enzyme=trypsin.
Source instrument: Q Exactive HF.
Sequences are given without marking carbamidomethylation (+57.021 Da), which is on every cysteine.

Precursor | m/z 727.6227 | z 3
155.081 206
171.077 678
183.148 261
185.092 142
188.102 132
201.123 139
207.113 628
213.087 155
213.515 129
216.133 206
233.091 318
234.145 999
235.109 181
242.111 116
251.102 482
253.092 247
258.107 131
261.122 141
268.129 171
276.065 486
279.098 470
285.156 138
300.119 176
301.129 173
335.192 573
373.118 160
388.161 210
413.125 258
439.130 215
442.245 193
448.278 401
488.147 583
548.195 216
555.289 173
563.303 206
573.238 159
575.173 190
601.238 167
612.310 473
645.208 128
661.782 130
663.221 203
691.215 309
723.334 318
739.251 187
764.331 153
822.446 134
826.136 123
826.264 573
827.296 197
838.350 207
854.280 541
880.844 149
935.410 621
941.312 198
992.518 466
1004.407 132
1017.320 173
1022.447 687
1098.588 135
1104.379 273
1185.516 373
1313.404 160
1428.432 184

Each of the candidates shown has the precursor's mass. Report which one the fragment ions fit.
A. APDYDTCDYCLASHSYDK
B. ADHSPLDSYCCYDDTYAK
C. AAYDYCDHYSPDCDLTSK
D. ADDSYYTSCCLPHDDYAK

C, i.e. AAYDYCDHYSPDCDLTSK.

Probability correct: 99%
Assigned peaks: {"216.133": "y2-H2O", "234.145": "y2", "300.119": "int. SPD", "335.192": "y3", "373.118": "int. PDC", "388.161": "int. HYS", "413.125": "int. CDH", "439.130": "int. DYC", "448.278": "y4", "488.147": "int. PDCD", "563.303": "y5", "661.782": "y11^2", "723.334": "y6", "838.350": "y7", "880.844": "y14^2", "935.410": "y8", "1022.447": "y9", "1185.516": "y10"}